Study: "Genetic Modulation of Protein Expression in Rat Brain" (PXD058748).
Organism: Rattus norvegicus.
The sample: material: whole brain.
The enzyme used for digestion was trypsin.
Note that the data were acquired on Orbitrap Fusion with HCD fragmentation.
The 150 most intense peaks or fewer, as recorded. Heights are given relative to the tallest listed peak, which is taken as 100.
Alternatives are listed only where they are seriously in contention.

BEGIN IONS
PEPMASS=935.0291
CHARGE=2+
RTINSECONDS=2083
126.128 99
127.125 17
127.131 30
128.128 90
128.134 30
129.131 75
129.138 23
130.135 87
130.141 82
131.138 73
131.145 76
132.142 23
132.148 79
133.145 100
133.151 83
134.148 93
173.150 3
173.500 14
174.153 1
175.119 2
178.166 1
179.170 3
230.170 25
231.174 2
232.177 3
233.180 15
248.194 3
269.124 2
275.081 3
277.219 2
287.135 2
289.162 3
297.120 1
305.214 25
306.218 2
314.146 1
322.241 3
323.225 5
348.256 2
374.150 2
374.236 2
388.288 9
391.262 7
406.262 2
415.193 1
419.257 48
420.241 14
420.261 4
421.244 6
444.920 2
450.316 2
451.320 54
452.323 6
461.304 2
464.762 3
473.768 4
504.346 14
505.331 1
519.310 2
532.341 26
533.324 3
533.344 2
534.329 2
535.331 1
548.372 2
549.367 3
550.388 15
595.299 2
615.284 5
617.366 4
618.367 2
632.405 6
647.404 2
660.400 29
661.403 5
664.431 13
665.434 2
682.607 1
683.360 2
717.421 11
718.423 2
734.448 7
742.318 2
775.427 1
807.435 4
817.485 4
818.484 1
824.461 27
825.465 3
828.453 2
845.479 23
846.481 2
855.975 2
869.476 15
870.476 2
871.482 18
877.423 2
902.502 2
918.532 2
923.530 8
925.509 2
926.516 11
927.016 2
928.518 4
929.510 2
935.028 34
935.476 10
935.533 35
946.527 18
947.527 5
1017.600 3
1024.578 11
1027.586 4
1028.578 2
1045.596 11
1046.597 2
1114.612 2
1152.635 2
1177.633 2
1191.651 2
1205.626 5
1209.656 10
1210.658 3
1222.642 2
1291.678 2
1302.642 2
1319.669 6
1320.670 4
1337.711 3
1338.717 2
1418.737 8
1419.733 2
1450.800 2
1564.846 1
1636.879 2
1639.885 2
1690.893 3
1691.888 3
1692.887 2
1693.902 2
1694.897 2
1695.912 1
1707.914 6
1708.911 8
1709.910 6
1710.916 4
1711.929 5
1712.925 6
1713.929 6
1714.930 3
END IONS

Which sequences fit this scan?
[TMTpro]-NLQGQTVC[Carbamidomethyl]NVK[TMTpro] [almost certain]

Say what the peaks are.
133.15 (tag reporter), 126.13 (tag reporter), 134.15 (tag reporter), 128.13 (tag reporter), 130.14 (tag reporter), 133.15 (tag reporter), 130.14 (tag reporter), 132.15 (tag reporter), 131.15 (tag reporter), 129.13 (tag reporter), 131.14 (tag reporter), 451.32 (y1), 419.26 (b1), 935.53 (p^2 iso1), 935.03 (p^2), 128.13 (tag reporter), 127.13 (tag reporter), 660.40 (b3), 824.46 (y4), 532.34 (b2), 305.21 (cleaved tag), 845.48 (b5), 132.14 (tag reporter), 129.14 (tag reporter), 946.53 (b6), 127.13 (tag reporter), 550.39 (y2), 504.35 (a2), 664.43 (y3), 1024.58 (y6), 1045.60 (b7), 717.42 (b4), 926.52 (p-17^2), 1209.66 (y8), 923.53 (y5), 1418.74 (b10), 391.26 (a1), 632.41 (a3), 1319.67 (b9), 452.32 (y1 iso1), 1205.63 (b8), 661.40 (b3 iso1), 947.53 (b6 iso1), 420.26 (b1 iso1), 817.49 (a5), 807.44 (y4-17), 1320.67 (b9 iso1), 928.52 (b6-18), 1027.59 (b7-18), 1017.60 (a7), 275.08 (internal C[Carbamidomethyl]N), 1337.71 (y9), 825.47 (y4 iso1), 1210.66 (y8 iso1), 927.02 (p-17^2 iso1), 647.40 (y3-17), 1450.80 (y10), 1291.68 (a9), 1302.64 (b9-17), 533.34 (b2 iso1), 1046.60 (b7 iso1), 1177.63 (a8), 846.48 (b5 iso1), 918.53 (a6), 1419.73 (b10 iso1), 306.22 (cleaved tag iso1), 1152.64 (y7), 1191.65 (y8-18), 718.42 (b4 iso1), 1338.72 (y9 iso1), 374.15 (internal VC[Carbamidomethyl]N), 269.12 (internal GQT-18), 287.14 (internal GQT), 828.45 (b5-17), 665.43 (y3 iso1), 314.15 (internal QGQ), 818.48 (a5 iso1), 415.19 (internal QGQT)

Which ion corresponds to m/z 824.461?
The m/z 824.461 peak is y4, meaning the last 4 residues (CNVK), charge 1+.